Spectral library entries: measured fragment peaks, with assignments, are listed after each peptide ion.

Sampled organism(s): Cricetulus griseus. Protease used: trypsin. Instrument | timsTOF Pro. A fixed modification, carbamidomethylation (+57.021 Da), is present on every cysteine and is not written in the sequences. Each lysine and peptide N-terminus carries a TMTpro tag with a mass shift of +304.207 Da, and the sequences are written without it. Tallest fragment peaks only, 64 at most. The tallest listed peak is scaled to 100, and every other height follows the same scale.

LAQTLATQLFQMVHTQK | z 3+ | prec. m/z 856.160
(101.072,4) = immonium Q
(110.073,14) = immonium H
(136.075,5)
(155.082,5)
(158.117,5)
(178.158,3)
(237.152,7)
(239.120,17)
(243.133,3)
(251.166,60)
(255.250,59)
(257.256,69)
(259.262,64)
(261.270,64)
(265.282,61)
(287.150,4)
(289.184,4)
(313.212,6)
(317.180,6)
(333.168,3)
(337.247,6)
(369.219,4)
(373.284,4)
(389.177,4)
(399.197,5)
(400.239,3) = y4-H2O²⁺
(418.300,6) = b1
(451.319,13) = y1
(459.312,3)
(489.339,5) = b2
(502.313,5)
(557.835,4)
(562.346,6) = y2-NH3
(566.338,6)
(579.378,13) = y2
(617.396,7) = b3
(663.392,3) = y3-NH3
(674.397,5)
(680.425,28) = y3
(700.433,7) = b4-H2O
(718.436,22) = b4
(810.458,5)
(816.502,10)
(817.484,23) = y4
(831.524,10) = b5
(850.480,6) = prec-NH3³⁺
(851.155,4)
(902.565,17) = b6
(916.553,7) = y5
(985.606,10) = b7-H2O
(1003.617,6) = b7
(1047.603,5) = y6
(1131.667,7) = b8
(1204.662,3)
(1244.749,15) = b9
(1374.720,4)
(1649.844,4)
(1735.940,5) = y12
(1942.215,6)
(2406.310,7)
(2410.349,4)
(2413.361,7)
(2564.471,5)
(2566.476,100) = prec
Confidence in the match: 0.99

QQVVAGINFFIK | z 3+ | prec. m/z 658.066
(115.086,9)
(120.082,73) = immonium F
(136.077,4)
(147.095,4)
(155.105,3)
(166.092,3)
(173.150,4)
(175.091,3)
(201.136,3)
(207.102,4)
(214.081,2)
(217.116,5)
(226.118,5)
(230.176,3)
(251.187,85)
(255.249,62)
(257.251,100)
(259.262,92)
(263.278,69)
(265.284,72)
(285.156,4)
(291.176,7)
(305.201,4)
(329.198,6)
(333.128,3)
(337.258,4)
(341.226,4)
(373.168,2)
(389.223,3)
(390.304,3)
(395.242,5)
(405.292,2)
(418.298,10)
(433.274,7) = b1
(451.321,21) = y1
(475.324,6)
(491.378,2)
(501.334,7)
(519.345,44)
(561.331,12) = b2
(564.401,9) = y2
(582.357,22)
(599.363,3)
(609.432,3)
(632.403,2) = a3
(633.419,8)
(660.404,17) = b3
(695.439,17)
(711.468,8) = y3
(716.464,7)
(731.470,2) = a4
(744.454,62)
(759.467,7) = b4
(806.474,5)
(823.501,7)
(830.498,6) = b5
(847.506,4)
(875.497,24)
(887.526,10) = b6
(889.531,3)
(934.541,3)
(972.577,2) = y5
(1022.564,6)
(1485.889,4)
Confidence in the match: 0.99